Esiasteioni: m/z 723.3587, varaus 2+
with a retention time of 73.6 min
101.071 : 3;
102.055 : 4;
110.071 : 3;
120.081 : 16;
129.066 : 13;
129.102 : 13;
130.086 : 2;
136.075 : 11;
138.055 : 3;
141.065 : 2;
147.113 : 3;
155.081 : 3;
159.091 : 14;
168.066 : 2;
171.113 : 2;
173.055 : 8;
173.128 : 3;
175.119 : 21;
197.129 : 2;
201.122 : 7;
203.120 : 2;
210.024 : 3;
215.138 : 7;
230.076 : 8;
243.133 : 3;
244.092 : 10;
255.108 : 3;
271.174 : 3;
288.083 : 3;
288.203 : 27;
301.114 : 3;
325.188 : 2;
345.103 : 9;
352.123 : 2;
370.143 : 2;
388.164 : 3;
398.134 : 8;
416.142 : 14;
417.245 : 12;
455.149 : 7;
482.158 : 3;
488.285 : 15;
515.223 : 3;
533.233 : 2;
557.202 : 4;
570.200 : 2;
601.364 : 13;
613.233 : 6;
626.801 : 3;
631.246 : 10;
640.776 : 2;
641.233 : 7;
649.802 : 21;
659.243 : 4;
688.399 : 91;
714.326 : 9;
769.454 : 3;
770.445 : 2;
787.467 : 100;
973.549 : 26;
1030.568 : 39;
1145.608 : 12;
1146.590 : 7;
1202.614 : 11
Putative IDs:
1. AGDGDGWVSLAELR - 90%
Mods: none; Monoisotopic mass: 1444.6947 Da; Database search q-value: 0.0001; Neutral mass: 1444.703 Da; Order not shown by the fragments: A1-G2
Assignments:
101.071 : 3 a2;
102.055 : 4 immonium E;
110.071 : 3 unassigned;
120.081 : 16 unassigned;
129.066 : 13 b2;
129.102 : 13 unassigned;
130.086 : 2 unassigned;
136.075 : 11 unassigned;
138.055 : 3 unassigned;
141.065 : 2 unassigned;
147.113 : 3 unassigned;
155.081 : 3 unassigned;
159.091 : 14 immonium W;
168.066 : 2 unassigned;
171.113 : 2 unassigned;
173.055 : 8 int(GD);
173.128 : 3 int(SL-CO);
175.119 : 21 y1;
197.129 : 2 unassigned;
201.122 : 7 int(SL);
203.120 : 2 unassigned;
210.024 : 3 unassigned;
215.138 : 7 int(EL-CO);
230.076 : 8 int(GDG);
243.133 : 3 int(EL);
244.092 : 10 b3;
255.108 : 3 unassigned;
271.174 : 3 y2-NH3;
288.083 : 3 int(DGD);
288.203 : 27 y2;
301.114 : 3 b4;
325.188 : 2 unassigned;
345.103 : 9 int(GDGD);
352.123 : 2 unassigned;
370.143 : 2 unassigned;
388.164 : 3 unassigned;
398.134 : 8 b5-H2O;
416.142 : 14 b5;
417.245 : 12 y3;
455.149 : 7 b6-H2O;
482.158 : 3 unassigned;
488.285 : 15 y4;
515.223 : 3 unassigned;
533.233 : 2 unassigned;
557.202 : 4 unassigned;
570.200 : 2 unassigned;
601.364 : 13 y5;
613.233 : 6 unassigned;
626.801 : 3 unassigned;
631.246 : 10 a7;
640.776 : 2 unassigned;
641.233 : 7 b7-H2O;
649.802 : 21 unassigned;
659.243 : 4 b7;
688.399 : 91 y6;
714.326 : 9 unassigned;
769.454 : 3 y7-H2O;
770.445 : 2 y7-NH3;
787.467 : 100 y7;
973.549 : 26 y8;
1030.568 : 39 y9;
1145.608 : 12 y10;
1146.590 : 7 unassigned;
1202.614 : 11 y11

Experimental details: Species: Homo sapiens. Sample details: material: aortic valve leaflet; extract: 4 M guanidine hydrochloride extract (core matrisome), deglycosylated. Proteins were digested with trypsin. Fragmentation by HCD; spectra measured on Q Exactive HF.